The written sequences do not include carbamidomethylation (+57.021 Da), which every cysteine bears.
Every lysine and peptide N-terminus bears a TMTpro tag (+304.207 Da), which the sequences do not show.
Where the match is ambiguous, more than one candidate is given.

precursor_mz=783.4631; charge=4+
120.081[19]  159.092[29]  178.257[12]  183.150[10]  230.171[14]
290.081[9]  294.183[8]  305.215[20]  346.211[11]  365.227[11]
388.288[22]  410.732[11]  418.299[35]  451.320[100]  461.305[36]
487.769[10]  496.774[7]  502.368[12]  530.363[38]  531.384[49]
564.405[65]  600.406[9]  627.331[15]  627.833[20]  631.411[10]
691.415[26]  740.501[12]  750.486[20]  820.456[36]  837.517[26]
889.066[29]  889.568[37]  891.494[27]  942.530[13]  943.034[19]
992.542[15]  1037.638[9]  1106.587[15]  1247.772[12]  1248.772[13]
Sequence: LICEATNFTPKPITVSWLK
P(correct): 0.99
Could also be: none in contention
Formula: C127[13C]21H239N27[15N]6O37S; Calculated monoisotopic mass: 3129.8082 Da; Explained intensity: 78%; Bonds covered: 14 of 18; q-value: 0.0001; Protein match: Immunoglobulin heavy constant mu (Ighm, P01872); Protein's organism: Mus musculus
Labelled peaks: {"Imm-F": 120.081, "Imm-W": 159.092, "internal-CE": 290.081, "tag ion": 305.215, "b1": 418.299, "y1": 451.320, "internal-PK-CO": 502.368, "internal-PK": 530.363, "b2": 531.384, "y2": 564.405, "internal-TPK": 631.411, "b3": 691.415, "internal-PKPI": 740.501, "y3": 750.486, "b4": 820.456, "y4": 837.517, "y10++": 889.066, "y10++ M+1": 889.568, "b5": 891.494, "b11++": 942.530, "b11++ M+1": 943.034, "b6": 992.542, "y6": 1037.638, "b7": 1106.587, "y8": 1247.772, "y8 M+1": 1248.772}

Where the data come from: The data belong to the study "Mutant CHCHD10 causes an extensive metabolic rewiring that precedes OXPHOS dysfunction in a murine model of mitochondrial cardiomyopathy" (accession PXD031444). The origin of the sample is Mus musculus. Sample details: material: heart. Protease for the digest: trypsin. The fragmentation method was HCD, and the measurements were made on Orbitrap Fusion Lumos.